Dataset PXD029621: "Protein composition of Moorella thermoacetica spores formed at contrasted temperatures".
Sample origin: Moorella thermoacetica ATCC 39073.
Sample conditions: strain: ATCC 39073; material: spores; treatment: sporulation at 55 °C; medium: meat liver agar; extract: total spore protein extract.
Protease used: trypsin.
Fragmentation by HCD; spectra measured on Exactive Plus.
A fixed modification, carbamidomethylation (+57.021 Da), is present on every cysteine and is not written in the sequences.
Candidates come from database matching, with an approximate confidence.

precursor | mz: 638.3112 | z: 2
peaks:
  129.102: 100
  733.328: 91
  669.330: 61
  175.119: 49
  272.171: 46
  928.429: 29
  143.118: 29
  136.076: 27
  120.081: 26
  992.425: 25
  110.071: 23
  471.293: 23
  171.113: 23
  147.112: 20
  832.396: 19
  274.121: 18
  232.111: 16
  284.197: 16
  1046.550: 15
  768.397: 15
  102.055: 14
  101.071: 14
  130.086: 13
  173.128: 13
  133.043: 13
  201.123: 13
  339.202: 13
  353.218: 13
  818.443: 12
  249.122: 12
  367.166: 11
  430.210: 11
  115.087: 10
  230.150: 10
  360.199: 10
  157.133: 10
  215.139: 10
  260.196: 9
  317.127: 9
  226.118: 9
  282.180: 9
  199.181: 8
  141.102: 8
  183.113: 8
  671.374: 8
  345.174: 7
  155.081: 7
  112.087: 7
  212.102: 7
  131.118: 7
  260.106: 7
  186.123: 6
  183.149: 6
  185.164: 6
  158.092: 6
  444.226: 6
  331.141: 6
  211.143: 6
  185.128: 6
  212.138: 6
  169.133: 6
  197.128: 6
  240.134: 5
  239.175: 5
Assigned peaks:
- y1 +R, 175.119
- y3 +GQ, 360.199
- y6 +PM(+15.99)E, 733.328
- y6^2, 367.166
- y7 +V, 832.396
- y8 +C, 992.425
- b2 +GL, 171.113
- b3 +I, 284.197
- b4 +C, 444.226
- y1-NH3, 158.092
- y6-CH4SO, 669.330
- y7-CH4SO, 768.397
- y8-CH4SO, 928.429
- a2, 143.118
- Q immonium, 101.071
- E immonium, 102.055
- R-NH3 immonium, 112.087
- C(cam) immonium, 133.043
Possible sequences:
1. GLICVPM(+15.99)EGQR	0.99
PTMs: oxidation on M7
Mass error: -2.6 ppm
Backbone bonds with an ion: 6 of 10